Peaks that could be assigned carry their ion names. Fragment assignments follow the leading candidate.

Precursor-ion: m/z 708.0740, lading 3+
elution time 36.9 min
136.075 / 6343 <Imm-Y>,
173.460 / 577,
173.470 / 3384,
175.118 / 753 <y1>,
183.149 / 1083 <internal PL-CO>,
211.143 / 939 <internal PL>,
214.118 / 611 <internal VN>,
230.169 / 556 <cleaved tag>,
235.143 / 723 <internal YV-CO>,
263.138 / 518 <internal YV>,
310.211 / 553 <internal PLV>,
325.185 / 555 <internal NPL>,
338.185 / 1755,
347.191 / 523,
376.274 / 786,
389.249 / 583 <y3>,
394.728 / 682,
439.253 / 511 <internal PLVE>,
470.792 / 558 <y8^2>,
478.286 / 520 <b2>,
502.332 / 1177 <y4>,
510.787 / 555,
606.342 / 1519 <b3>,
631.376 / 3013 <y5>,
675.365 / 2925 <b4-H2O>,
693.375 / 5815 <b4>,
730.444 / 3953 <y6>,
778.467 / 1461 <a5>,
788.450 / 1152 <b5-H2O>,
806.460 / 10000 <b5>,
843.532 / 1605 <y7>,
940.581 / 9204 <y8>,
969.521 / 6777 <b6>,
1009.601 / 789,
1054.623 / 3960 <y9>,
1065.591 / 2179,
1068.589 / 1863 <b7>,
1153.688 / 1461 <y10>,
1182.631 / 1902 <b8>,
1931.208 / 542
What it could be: {"(+229.16)-TFQSLYVNPLVEILTR": "firm, 99%"}
Theoretical neutral mass: 2121.2037 Da
Precursor mass error: -1.7 ppm
Explained intensity: 86%
Protein's organism: Chaetomium thermophilum
Precursor neutral mass: 2121.200 Da

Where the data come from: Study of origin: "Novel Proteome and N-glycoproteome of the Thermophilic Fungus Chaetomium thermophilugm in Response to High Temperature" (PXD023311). Taxon: Thermochaetoides thermophila. The sample: strain: CGMCC 3.17990; material: mycelium; medium: CCM medium; time: 3 days growth; temperature: 30, 50 and 55 °C mixed in one TMT set; fraction: 16. Proteins were cut into peptides with trypsin. Acquisition: HCD on Q Exactive Plus.